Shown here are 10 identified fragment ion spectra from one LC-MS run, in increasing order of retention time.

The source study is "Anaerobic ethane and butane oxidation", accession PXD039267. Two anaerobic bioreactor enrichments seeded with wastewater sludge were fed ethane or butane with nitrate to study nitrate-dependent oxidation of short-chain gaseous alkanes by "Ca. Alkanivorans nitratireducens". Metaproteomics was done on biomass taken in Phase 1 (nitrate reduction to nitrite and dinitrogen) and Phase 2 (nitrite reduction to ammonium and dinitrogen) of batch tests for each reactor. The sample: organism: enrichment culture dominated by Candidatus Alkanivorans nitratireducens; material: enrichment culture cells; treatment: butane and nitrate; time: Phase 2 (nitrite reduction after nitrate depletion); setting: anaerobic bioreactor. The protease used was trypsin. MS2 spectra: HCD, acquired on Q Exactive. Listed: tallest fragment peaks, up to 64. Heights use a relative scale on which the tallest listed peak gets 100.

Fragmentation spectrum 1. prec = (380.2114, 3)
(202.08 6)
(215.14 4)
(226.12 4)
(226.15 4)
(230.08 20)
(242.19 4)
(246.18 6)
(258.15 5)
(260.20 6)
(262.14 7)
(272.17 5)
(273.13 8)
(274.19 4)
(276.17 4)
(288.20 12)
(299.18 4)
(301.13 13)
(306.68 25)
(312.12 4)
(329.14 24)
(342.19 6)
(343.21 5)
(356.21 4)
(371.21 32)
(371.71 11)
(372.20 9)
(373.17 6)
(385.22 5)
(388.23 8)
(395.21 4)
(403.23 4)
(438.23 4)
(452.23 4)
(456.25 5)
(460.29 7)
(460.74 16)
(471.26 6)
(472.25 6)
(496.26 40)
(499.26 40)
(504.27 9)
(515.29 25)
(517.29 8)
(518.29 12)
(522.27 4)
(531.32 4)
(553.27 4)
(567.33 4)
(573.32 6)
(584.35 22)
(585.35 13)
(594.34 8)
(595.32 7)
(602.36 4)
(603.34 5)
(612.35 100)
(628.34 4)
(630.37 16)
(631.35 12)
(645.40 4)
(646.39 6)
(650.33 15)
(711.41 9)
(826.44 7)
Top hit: VVNDVPPKDR
Est. probability: 0.90
Other candidates: -
What each peak is:
- y4, 515.29
- y4++, 258.15
- y5, 612.35
- y5++, 306.68
- y6, 711.41
- y6++, 356.21
- y7, 826.44
- y5-H2O, 594.34
- y5-NH3, 595.32
- int(VND), 329.14
- int(PPKD), 438.23

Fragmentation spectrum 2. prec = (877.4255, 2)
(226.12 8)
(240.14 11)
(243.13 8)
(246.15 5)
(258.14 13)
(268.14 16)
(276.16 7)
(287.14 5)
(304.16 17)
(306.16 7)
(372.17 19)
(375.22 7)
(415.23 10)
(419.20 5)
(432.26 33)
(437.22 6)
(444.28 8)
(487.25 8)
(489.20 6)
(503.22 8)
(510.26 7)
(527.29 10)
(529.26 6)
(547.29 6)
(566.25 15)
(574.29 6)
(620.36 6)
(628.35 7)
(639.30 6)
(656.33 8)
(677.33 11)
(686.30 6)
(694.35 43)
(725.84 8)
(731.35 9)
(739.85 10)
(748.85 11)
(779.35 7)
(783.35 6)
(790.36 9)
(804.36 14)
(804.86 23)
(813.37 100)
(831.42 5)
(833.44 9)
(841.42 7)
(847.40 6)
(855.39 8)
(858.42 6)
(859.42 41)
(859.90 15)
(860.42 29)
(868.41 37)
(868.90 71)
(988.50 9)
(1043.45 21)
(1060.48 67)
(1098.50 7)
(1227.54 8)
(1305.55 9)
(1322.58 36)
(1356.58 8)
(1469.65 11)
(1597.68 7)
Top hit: RQIEETTSDFDREK
Est. probability: 0.90
Other candidates: -
What each peak is:
- y2, 276.16
- y3, 432.26
- y4, 547.29
- y5, 694.35
- y9, 1098.50
- y10, 1227.54
- y11, 1356.58
- y12, 1469.65
- b4, 527.29
- b5, 656.33
- b7, 858.42
- b9, 1060.48
- b11, 1322.58
- b12++, 739.85
- b13++, 804.36
- y2-H2O, 258.14
- y3-NH3, 415.23
- y5-NH3, 677.33
- y13-H2O++, 790.36
- b2-NH3, 268.14
- b4-NH3, 510.26
- b5-NH3, 639.30
- b9-NH3, 1043.45
- b11-NH3, 1305.55
- prec-H2O++, 868.41
- prec-NH3++, 868.90
- int(IE), 243.13
- int(IEE), 372.17
- int(FDR), 419.20

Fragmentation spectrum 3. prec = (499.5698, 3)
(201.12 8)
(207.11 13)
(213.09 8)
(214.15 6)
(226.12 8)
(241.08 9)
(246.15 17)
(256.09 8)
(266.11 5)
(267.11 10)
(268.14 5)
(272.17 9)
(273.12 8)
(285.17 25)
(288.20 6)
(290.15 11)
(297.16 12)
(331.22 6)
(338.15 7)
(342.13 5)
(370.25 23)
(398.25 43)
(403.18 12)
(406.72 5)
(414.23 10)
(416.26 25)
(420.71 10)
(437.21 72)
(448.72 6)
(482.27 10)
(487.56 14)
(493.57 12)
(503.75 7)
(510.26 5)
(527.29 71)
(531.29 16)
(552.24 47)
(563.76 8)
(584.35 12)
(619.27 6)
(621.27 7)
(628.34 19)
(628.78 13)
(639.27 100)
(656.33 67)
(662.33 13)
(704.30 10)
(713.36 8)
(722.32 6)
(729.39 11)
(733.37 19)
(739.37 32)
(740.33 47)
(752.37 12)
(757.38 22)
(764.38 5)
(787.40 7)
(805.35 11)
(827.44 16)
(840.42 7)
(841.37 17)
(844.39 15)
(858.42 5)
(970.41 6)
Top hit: RQIEETTSDFDR
Est. probability: 0.99
Other candidates: -
What each peak is:
- y2, 290.15
- y3, 437.21
- y4, 552.24
- y5, 639.27
- y7, 841.37
- y8, 970.41
- b2, 285.17
- b3, 398.25
- b4, 527.29
- b5, 656.33
- b6, 757.38
- b7, 858.42
- y2-NH3, 273.12
- y5-H2O, 621.27
- b4-NH3, 510.26
- b6-H2O, 739.37
- b7-H2O, 840.42
- b7-H2O++, 420.71
- a3, 370.25
- a5, 628.34
- a6, 729.39
- prec-H2O+++, 493.57

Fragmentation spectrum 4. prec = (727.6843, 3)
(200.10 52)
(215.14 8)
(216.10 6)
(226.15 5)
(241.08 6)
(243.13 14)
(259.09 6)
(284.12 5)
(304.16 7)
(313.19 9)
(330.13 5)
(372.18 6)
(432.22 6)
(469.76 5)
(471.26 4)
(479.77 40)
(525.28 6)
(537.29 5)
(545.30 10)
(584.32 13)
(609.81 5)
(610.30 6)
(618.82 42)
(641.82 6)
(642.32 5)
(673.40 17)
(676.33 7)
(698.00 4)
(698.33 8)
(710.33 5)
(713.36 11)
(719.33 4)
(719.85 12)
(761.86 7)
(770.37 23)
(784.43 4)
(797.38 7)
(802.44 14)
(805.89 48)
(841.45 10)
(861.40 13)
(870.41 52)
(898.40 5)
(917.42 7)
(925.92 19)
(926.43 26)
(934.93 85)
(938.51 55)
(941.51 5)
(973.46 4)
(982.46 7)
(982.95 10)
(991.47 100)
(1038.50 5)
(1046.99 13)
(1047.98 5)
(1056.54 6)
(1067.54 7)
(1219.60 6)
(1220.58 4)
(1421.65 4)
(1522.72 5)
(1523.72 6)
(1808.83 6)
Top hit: AQIEEATSDYDREKLQER
Est. probability: 0.99
Other candidates: -
What each peak is:
- y2, 304.16
- y3, 432.22
- y4, 545.30
- y5, 673.40
- y6, 802.44
- y7++, 479.77
- y8++, 537.29
- y9++, 618.82
- y10++, 676.33
- y11++, 719.85
- y12++, 770.37
- y13++, 805.89
- y14++, 870.41
- y15++, 934.93
- y16++, 991.47
- b2, 200.10
- b3, 313.19
- y6-H2O, 784.43
- y7-NH3, 941.51
- y7-NH3++, 471.26
- y8-NH3, 1056.54
- y9-NH3, 1219.60
- y9-H2O++, 609.81
- y9-NH3++, 610.30
- y11-NH3, 1421.65
- y12-NH3, 1522.72
- y12-NH3++, 761.86
- y13-NH3++, 797.38
- y14-H2O++, 861.40
- y15-H2O++, 925.92
- y15-NH3++, 926.43
- y16-H2O++, 982.46
- y16-NH3++, 982.95
- y17-NH3++, 1046.99
- int(IE-CO), 215.14
- int(EE-H2O), 241.08
- int(IE), 243.13
- int(EE), 259.09
- int(EEA), 330.13
- int(IEE), 372.18
- y12-NH3 iso1, 1523.72

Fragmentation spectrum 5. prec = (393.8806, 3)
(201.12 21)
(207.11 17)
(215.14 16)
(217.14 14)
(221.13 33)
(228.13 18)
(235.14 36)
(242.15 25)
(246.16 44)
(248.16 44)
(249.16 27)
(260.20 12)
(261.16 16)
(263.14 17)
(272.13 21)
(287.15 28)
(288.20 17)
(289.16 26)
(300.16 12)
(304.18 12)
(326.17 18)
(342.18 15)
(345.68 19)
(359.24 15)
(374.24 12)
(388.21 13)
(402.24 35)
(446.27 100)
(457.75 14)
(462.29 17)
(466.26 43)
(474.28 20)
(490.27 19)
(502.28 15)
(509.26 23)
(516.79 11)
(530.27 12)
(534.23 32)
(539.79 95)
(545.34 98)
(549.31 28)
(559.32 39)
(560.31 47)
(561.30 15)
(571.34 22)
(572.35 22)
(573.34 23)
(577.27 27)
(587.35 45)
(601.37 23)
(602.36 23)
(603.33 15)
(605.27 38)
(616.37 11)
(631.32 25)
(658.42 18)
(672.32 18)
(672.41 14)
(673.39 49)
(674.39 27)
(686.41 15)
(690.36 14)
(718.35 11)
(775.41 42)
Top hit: TFRPEFLNR
Est. probability: 0.99
Other candidates: -
What each peak is:
- y2, 289.16
- y3, 402.24
- y4, 549.31
- y6, 775.41
- y6++, 388.21
- y7++, 466.26
- y8++, 539.79
- b4, 502.28
- b5, 631.32
- y2-NH3, 272.13
- y7-NH3++, 457.75
- a2, 221.13
- int(FRPE), 530.27

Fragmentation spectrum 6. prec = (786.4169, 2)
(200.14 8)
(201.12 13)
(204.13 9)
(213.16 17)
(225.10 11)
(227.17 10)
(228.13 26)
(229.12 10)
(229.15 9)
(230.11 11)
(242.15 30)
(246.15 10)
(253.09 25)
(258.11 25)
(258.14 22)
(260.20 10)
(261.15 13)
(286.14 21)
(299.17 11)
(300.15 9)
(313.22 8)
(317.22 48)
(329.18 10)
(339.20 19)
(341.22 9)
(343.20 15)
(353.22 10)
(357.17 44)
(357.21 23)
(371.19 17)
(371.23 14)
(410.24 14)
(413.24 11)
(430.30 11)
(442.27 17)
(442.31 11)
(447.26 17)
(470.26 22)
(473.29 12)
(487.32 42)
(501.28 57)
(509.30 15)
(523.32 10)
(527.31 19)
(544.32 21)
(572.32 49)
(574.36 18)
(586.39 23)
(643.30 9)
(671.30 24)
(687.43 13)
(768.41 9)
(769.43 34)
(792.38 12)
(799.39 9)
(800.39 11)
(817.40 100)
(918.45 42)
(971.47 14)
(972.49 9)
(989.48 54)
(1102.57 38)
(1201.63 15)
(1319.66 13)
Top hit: IAGEVIATPGSESNVK
Est. probability: 0.90
Other candidates: -
What each peak is:
- y4, 447.26
- y8, 817.40
- y9, 918.45
- y10, 989.48
- y11, 1102.57
- y12, 1201.63
- b3, 242.15
- b4, 371.19
- b5, 470.26
- y2-NH3, 229.15
- y3-NH3, 343.20
- y8-H2O, 799.39
- y10-H2O, 971.47
- a5, 442.27
- int(AGE), 258.11
- int(GEV), 286.14
- int(AGEV), 357.17
- int(EVIA), 413.24

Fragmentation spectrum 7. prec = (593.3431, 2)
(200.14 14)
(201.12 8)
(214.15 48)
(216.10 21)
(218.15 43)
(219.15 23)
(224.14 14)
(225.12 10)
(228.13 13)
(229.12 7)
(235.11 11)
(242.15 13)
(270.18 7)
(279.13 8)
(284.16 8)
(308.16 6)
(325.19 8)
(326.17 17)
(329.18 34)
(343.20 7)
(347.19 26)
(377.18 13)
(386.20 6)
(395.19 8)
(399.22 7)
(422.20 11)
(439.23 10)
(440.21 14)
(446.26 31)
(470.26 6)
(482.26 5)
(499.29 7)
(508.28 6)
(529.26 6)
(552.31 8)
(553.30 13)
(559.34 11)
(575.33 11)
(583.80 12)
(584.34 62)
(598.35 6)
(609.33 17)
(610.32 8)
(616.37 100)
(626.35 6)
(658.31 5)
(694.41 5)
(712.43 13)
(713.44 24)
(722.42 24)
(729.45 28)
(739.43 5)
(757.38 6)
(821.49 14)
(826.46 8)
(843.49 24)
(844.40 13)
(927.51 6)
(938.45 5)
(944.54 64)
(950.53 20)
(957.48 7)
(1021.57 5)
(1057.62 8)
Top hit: QLTNLGLVEAK
Est. probability: 0.99
Other candidates: -
What each peak is:
- y2, 218.15
- y3, 347.19
- y4, 446.26
- y5, 559.34
- y6, 616.37
- y7, 729.45
- y8, 843.49
- y9, 944.54
- y10, 1057.62
- b2, 242.15
- b3, 343.20
- y2-H2O, 200.14
- y2-NH3, 201.12
- y3-H2O, 329.18
- y6-H2O, 598.35
- y8-NH3, 826.46
- y9-NH3, 927.51
- b2-H2O, 224.14
- b2-NH3, 225.12
- b3-H2O, 325.19
- b3-NH3, 326.17
- b4-H2O, 439.23
- b4-NH3, 440.21
- b5-H2O, 552.31
- b5-NH3, 553.30
- b6-H2O, 609.33
- b6-NH3, 610.32
- b7-H2O, 722.42
- b8-H2O, 821.49
- b9-H2O, 950.53
- b10-H2O, 1021.57
- a2, 214.15
- prec-H2O++, 584.34
- int(TN), 216.10
- int(NL), 228.13
- int(VE), 229.12
- int(GLV), 270.18
- int(TNLG), 386.20
- int(GLVE), 399.22

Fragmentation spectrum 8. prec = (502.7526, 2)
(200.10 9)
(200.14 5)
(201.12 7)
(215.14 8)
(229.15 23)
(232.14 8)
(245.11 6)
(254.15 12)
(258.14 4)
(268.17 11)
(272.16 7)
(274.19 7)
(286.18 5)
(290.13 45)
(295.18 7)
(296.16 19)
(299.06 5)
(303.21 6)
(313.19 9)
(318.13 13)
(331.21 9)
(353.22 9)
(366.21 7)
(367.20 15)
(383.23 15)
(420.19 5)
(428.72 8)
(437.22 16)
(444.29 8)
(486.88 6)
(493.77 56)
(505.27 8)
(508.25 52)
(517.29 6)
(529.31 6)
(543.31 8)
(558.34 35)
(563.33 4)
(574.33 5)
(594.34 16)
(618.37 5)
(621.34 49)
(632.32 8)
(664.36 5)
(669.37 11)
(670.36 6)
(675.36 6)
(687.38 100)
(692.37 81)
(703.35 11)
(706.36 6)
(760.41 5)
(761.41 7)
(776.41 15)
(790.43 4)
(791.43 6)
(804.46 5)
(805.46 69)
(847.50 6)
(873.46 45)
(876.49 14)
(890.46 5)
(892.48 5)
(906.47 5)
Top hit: MWENLVGR
Est. probability: 0.99
Other candidates: -
What each peak is:
- y2, 232.14
- y3, 331.21
- y4, 444.29
- y5, 558.34
- y6, 687.38
- y7, 873.46
- b2, 318.13
- y6-H2O, 669.37
- y6-NH3, 670.36
- y7-NH3++, 428.72
- a2, 290.13

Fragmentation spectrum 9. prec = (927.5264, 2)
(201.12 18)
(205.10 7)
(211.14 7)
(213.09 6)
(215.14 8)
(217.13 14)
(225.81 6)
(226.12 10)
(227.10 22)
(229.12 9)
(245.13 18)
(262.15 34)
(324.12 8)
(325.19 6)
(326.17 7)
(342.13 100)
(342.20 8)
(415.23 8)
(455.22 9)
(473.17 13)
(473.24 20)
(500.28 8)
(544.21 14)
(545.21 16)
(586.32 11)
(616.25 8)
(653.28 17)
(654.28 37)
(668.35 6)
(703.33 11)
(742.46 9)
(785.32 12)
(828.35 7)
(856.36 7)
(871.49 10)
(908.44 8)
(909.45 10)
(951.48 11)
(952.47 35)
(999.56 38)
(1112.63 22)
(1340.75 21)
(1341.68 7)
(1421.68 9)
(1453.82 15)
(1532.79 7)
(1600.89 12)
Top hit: GVPFLDLIQEGNIGLIR
Est. probability: 0.90
Other candidates: -
What each peak is:
- y7, 742.46
- y8, 871.49
- y9, 999.56
- y9++, 500.28
- y10, 1112.63
- y12, 1340.75
- y13, 1453.82
- y14, 1600.89

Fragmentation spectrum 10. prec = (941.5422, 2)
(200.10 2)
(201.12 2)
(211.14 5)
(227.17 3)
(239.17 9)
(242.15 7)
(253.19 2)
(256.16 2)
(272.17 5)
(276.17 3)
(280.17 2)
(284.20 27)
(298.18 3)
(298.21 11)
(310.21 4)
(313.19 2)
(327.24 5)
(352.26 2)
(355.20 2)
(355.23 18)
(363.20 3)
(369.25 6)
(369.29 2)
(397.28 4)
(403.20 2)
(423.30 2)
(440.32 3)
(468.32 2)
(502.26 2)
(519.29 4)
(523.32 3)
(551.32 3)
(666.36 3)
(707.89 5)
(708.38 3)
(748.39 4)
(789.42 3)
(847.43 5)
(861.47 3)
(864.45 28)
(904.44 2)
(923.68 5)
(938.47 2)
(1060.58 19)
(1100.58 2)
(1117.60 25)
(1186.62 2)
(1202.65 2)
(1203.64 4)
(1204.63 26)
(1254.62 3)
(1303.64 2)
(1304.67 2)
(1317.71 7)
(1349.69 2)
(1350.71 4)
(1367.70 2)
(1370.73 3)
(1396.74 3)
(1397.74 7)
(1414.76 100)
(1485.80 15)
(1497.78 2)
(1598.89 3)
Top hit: VAILAPLSGPVPTFGVSTR
Est. probability: 0.99
Other candidates: -
What each peak is:
- y2, 276.17
- y3, 363.20
- y5, 519.29
- y6, 666.36
- y8, 864.45
- y10, 1060.58
- y11, 1117.60
- y12, 1204.63
- y13, 1317.71
- y14, 1414.76
- y14++, 707.89
- y15, 1485.80
- y16, 1598.89
- b3, 284.20
- b4, 397.28
- b5, 468.32
- y5-NH3, 502.26
- y8-NH3, 847.43
- y11-NH3, 1100.58
- y12-H2O, 1186.62
- y14-H2O, 1396.74
- y14-NH3, 1397.74
- a4, 369.29
- a5, 440.32
- int(LS), 201.12
- int(PL), 211.14
- int(IL), 227.17
- int(PLS-H2O), 280.17
- int(PLS), 298.18
- int(AIL), 298.21
- int(PLSG), 355.20
- int(AILA), 369.25
- int(PTFG), 403.20
- int(PLSGPV), 551.32